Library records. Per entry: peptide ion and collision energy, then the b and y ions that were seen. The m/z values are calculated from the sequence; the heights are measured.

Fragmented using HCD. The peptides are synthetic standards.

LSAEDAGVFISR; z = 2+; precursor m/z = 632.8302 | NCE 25
175.119 : 50 "y1"
201.123 : 440 "b2"
262.151 : 280 "y2"
272.160 : 100 "b3"
375.235 : 170 "y3"
401.203 : 220 "b4"
497.254 : 40 "y9^2"
516.230 : 180 "b5"
522.303 : 730 "y4"
532.772 : 200 "y10^2"
576.288 : 100 "y11^2"
587.267 : 130 "b6"
621.372 : 180 "y5"
644.289 : 50 "b7"
678.393 : 1000 "y6"
743.357 : 120 "b8"
749.430 : 550 "y7"
864.457 : 950 "y8"
890.425 : 50 "b9"
993.500 : 520 "y9"
1003.509 : 30 "b10"
1064.537 : 650 "y10"
1151.569 : 320 "y11"

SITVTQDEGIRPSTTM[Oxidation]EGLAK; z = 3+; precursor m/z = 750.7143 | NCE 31
147.113 : 192 "y1"
201.123 : 654 "b2"
218.150 : 192 "y2"
302.171 : 269 "b3"
388.255 : 115 "y4"
603.811 : 38 "y11^2"
688.864 : 77 "y13^2"
745.373 : 38 "b7"
753.385 : 192 "y14^2"
810.898 : 192 "y15^2"
866.429 : 115 "y8"
874.928 : 231 "y16^2"
925.452 : 1000 "y17^2"
974.986 : 269 "y18^2"
1016.996 : 77 "b19^2"
1025.510 : 539 "y19^2"
1050.514 : 115 "y10"

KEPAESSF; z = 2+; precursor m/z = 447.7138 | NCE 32
166.086 : 1000 "y1"
253.118 : 340 "y2"
258.145 : 110 "b2"
340.150 : 30 "y3"
426.235 : 180 "b4"
555.277 : 260 "b5"
637.283 : 70 "y6"
642.309 : 160 "b6"
729.341 : 160 "b7"

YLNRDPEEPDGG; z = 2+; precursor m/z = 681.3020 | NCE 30
133.061 : 10 "y2"
248.088 : 120 "y3"
277.155 : 60 "b2"
345.140 : 1000 "y4"
474.183 : 30 "y5"
509.235 : 50 "b8^2"
547.299 : 60 "b4"
557.762 : 30 "b9^2"
662.326 : 190 "b5"
700.278 : 30 "y7"
888.421 : 210 "b7"
1017.464 : 860 "b8"
1085.449 : 110 "y10"
1229.543 : 30 "b10"

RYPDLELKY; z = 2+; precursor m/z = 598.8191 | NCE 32
182.081 : 20 "y1"
310.176 : 150 "y2"
320.172 : 30 "b2"
423.260 : 30 "y3"
532.251 : 280 "b4"
645.336 : 170 "b5"
665.387 : 20 "y5"
774.378 : 1000 "b6"
887.462 : 550 "b7"
1015.557 : 50 "b8"

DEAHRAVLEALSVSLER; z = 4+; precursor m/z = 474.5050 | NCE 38
175.119 : 410 "y1"
209.126 : 10 "y3^2"
245.077 : 130 "b2"
304.162 : 230 "y2"
305.141 : 50 "b5^2"
316.114 : 20 "b3"
340.659 : 230 "b6^2"
390.193 : 300 "b7^2"
417.246 : 220 "y3"
446.735 : 240 "b8^2"
453.173 : 20 "b4"
504.278 : 1000 "y4"
511.257 : 580 "b9^2"
546.775 : 340 "b10^2"
603.346 : 170 "y5"
609.274 : 40 "b5"
680.311 : 100 "b6"
690.378 : 190 "y6"
779.379 : 200 "b7"
892.464 : 100 "b8"
1021.506 : 160 "b9"
1092.543 : 110 "b10"

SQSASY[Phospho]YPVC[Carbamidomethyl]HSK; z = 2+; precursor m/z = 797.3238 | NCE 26
147.113 : 20 "y1"
216.098 : 680 "b2"
234.145 : 120 "y2"
303.130 : 250 "b3"
371.204 : 120 "y3"
374.167 : 120 "b4"
461.199 : 70 "b5"
531.234 : 360 "y4"
567.228 : 20 "y8^2"
610.744 : 120 "y9^2"
630.303 : 40 "y5"
646.263 : 190 "y10^2"
689.779 : 900 "y11^2"
704.229 : 110 "b6"
727.356 : 1000 "y6"
867.292 : 170 "b7"
890.419 : 630 "y7"
1063.413 : 80 "b9"
1133.449 : 300 "y8"
1220.481 : 780 "y9"
1223.444 : 20 "b10"
1291.518 : 350 "y10"
1378.550 : 720 "y11"

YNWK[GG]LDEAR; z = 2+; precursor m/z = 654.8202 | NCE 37
175.119 : 250 "y1"
246.156 : 400 "y2"
278.114 : 230 "b2"
375.199 : 410 "y3"
423.227 : 40 "y6^2"
464.193 : 40 "b3"
490.226 : 350 "y4"
516.267 : 80 "y7^2"
603.310 : 1000 "y5"
845.448 : 630 "y6"
1031.527 : 410 "y7"
1145.570 : 90 "y8"